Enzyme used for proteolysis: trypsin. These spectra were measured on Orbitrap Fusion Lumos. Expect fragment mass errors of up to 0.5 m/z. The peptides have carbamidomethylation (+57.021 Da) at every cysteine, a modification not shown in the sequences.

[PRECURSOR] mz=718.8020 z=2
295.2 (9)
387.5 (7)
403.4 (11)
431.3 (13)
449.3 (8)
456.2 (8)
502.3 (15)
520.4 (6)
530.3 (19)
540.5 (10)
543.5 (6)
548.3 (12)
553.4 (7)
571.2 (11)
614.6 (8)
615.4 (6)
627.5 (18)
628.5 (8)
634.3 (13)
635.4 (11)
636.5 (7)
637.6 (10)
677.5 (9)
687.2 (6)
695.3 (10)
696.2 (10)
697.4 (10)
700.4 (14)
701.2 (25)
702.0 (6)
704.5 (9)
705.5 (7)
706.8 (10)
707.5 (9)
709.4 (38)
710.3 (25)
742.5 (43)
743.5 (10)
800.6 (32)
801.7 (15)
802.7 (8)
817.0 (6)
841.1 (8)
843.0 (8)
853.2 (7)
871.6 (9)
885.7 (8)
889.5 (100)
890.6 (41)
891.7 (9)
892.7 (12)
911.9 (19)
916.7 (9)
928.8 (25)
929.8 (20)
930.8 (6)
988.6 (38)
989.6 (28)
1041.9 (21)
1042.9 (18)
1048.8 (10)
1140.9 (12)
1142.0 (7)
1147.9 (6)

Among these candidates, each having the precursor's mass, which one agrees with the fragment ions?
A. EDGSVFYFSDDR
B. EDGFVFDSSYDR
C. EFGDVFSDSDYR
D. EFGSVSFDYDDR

Option B. Matching b and y ions: 4 for A, 9 for B, 7 for C and 2 for D.

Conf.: 99%
Assigned peaks: y4 (540.5), y5 +S (627.5), y6 +D (742.5), y7 +F (889.5), y8 +V (988.6), b4 (449.3), b5 +V (548.3), b4-H2O (431.3), b5-H2O (530.3), b6-H2O (677.5), a5 (520.4), prec-H2O 2+ (709.4), y5 13C (628.5), y6 13C (743.5), y7 13C (890.6), y8 13C (989.6)